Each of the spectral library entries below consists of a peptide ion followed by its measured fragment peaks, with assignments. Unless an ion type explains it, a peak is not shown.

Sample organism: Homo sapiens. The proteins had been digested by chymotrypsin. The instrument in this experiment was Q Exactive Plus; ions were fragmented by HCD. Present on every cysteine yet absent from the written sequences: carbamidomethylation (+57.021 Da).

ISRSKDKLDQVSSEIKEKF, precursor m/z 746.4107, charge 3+
120.081 6 imm(F)
166.086 5 y1
240.134 33 KE-H2O internal
258.145 7 KE internal
294.181 44 y2
357.223 5 b3
386.240 7 KEK internal
405.214 7 y3-H2O
408.240 15 b7++
417.197 6 SSEI internal
423.223 16 y3
455.777 14 b8-H2O++
464.782 24 b8++
522.296 61 b9++
551.319 16 y4
572.352 6 b5
577.815 13 b10-NH3++
586.325 42 b10++
626.854 7 b11-H2O++
627.350 13 b11-NH3++
635.859 100 b11++
664.404 13 y5
679.376 21 b12++
687.379 21 b6
722.894 8 b13++
740.405 40 precursor-H2O+++
740.738 68 precursor-NH3+++
775.928 8 y13++
778.409 7 b14-H2O++
787.412 39 b14++
815.472 9 b7
843.954 42 b15++
880.478 14 y7
908.003 28 b16++
963.518 23 b17-H2O++
967.509 51 y8
972.523 44 b17++
1043.588 13 b9
1066.576 15 y9
1177.611 6 y10-NH3
1194.639 10 y10
1309.667 8 y11
How sure: confident

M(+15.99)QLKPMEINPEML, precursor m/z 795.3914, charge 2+
101.071 15 imm(Q)
102.055 15 imm(E)
104.053 50 imm(M)
132.102 18 y1
212.103 39 b2-CH4SO
263.142 72 y2
276.101 60 b2
325.187 16 b3-CH4SO
341.145 22 NPE internal
358.143 71 PME internal
389.185 65 b3
471.224 26 y4-H2O
489.237 82 y4
517.277 16 b4
542.762 29 b9-NH3++
551.275 45 b9++
585.269 26 y5-H2O
599.803 17 b10++
600.305 19 b10++ iso1
713.365 14 y12-NH3++
874.416 31 b7
987.500 39 b8
1037.547 28 b9-CH4SO
1084.526 20 b9-NH3
1101.544 100 b9
How sure: confident

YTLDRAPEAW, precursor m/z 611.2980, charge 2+
102.055 8 imm(E)
136.075 100 imm(Y)
159.091 29 imm(W)
169.097 6 AP internal
205.097 88 y1
227.102 11 PE internal
237.123 46 a2
247.108 15 b2-H2O
265.118 18 b2
276.134 27 y2
298.139 11 APE internal
502.227 11 y4
649.327 15 b5
692.368 8 a6
720.366 12 b6
729.367 14 y6
844.394 24 y7
918.465 11 a8
946.460 52 b8
957.476 69 y8
989.503 16 a9
1017.499 50 b9
1058.525 27 y9
How sure: confident

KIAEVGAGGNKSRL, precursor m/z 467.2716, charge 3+
101.107 7 a1
102.055 5 imm(E)
157.133 14 IA-CO internal
173.092 9 AE-CO internal
185.128 16 IA internal
201.087 33 AE internal
214.192 4 a2
224.175 5 b2-H2O
225.159 5 b2-NH3
242.186 7 b2
300.155 6 AEV internal
314.169 14 IAE internal
337.701 5 y6++
357.178 5 AEVG internal
366.212 12 y7++
375.234 14 y3
401.729 11 y8++
430.243 28 y9++
442.269 6 b4
461.596 30 precursor-NH3+++
479.774 44 y10++
503.333 7 y4
535.289 13 y11-H2O++
544.296 19 y11++
570.807 6 y12-H2O++
571.305 7 y12-NH3++
579.814 100 y12++
598.358 9 b6
617.372 6 y5
636.359 37 y13++
674.396 11 y6
731.414 33 y7
802.452 12 y8
859.473 49 y9
958.541 16 y10
How sure: confident